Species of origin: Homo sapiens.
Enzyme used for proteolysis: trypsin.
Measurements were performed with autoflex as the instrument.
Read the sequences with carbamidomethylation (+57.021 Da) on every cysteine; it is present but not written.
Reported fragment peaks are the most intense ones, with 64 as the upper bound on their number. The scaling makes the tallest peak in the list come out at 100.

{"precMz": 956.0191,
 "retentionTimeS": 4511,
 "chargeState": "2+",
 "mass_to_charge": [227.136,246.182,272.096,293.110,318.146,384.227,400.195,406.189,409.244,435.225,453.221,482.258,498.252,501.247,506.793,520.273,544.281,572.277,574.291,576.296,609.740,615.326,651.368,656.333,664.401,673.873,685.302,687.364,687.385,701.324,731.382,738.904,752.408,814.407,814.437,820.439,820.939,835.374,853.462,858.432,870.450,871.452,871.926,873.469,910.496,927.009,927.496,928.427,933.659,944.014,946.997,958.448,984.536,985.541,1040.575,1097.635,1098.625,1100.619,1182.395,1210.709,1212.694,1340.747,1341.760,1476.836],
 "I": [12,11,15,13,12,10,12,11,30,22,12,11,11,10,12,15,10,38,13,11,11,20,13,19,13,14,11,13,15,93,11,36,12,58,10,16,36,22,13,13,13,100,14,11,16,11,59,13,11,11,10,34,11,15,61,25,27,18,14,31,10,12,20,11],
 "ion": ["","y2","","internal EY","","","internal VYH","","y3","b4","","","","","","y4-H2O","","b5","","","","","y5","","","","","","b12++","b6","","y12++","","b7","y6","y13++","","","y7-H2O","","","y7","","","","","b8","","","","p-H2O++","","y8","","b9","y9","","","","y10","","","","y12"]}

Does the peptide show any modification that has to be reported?
No, none.

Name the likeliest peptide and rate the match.
TAVYHEILIGYLEYVK
Conf.: confident

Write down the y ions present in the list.
y2, y3, y5, y6, y7, y8, y9, y10, y12 and y13.

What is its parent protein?
Histone acetyltransferase p300 (EP300, Q09472), residues 1411 to 1426; number of other genes with the same peptide: 1.

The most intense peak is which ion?
That peak, m/z 871.452, is y7: the last 7 residues (GYLEYVK), charge 1+.